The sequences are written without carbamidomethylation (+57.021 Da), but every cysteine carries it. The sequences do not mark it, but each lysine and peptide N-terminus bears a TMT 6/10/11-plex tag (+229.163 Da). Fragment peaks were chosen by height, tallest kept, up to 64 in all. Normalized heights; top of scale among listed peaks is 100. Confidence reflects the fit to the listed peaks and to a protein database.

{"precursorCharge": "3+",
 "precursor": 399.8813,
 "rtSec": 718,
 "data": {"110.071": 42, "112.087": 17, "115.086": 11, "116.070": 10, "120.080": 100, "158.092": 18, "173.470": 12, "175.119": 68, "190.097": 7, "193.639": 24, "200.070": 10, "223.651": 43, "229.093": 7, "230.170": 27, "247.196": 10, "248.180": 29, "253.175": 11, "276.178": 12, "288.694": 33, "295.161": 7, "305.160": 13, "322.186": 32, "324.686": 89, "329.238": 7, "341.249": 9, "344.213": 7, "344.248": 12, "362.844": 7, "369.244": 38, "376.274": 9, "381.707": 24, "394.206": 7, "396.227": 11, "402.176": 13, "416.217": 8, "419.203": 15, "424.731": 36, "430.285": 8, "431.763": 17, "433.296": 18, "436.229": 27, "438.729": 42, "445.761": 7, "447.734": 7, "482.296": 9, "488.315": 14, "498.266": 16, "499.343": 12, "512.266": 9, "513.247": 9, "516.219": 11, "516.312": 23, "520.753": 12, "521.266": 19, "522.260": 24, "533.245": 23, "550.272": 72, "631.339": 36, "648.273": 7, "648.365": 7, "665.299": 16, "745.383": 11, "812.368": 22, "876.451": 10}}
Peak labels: 175.119 is y1 +R, 322.186 is y2 +F, 436.229 is y3 +N, 550.272 is y4 +N, 665.299 is y5 +D, 812.368 is y6 +F, 193.639 is b1^2+ +R, 648.365 is b3 +FD, 324.686 is b3^2+, 381.707 is b4^2+ +N, 876.451 is b5 +N, 438.729 is b5^2+, 512.266 is b6^2+ +F, 158.092 is y1-NH3, 305.160 is y2-NH3, 419.203 is y3-NH3, 533.245 is y4-NH3, 648.273 is y5-NH3, 516.312 is b2-NH3, 631.339 is b3-NH3, 745.383 is b4-NH3, 394.206 is p-NH3^3+, 229.093 is internal-NN, 112.087 is immonium R-NH3, 120.080 is immonium F, 230.170 is cleaved tag
Possible identities: {"RFDNNFR": 0.99}
Monoisotopic mass: 1196.6253 Da | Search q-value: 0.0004 | Protein: non-specific serine/threonine protein kinase (CTHT_0034970, G0S6N1) | Protein's organism: Chaetomium thermophilum | Neutral mass: 1196.622 Da | Order taken from the database: none

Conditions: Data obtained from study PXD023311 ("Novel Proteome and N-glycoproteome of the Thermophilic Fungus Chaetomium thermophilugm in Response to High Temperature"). The sample under study is from Thermochaetoides thermophila. Recorded for this sample: strain: CGMCC 3.17990; material: mycelium; medium: CCM medium; time: 3 days growth; temperature: 30, 50 and 55 °C mixed in one TMT set; fraction: 2. Enzyme: trypsin. Measured on Q Exactive Plus (HCD).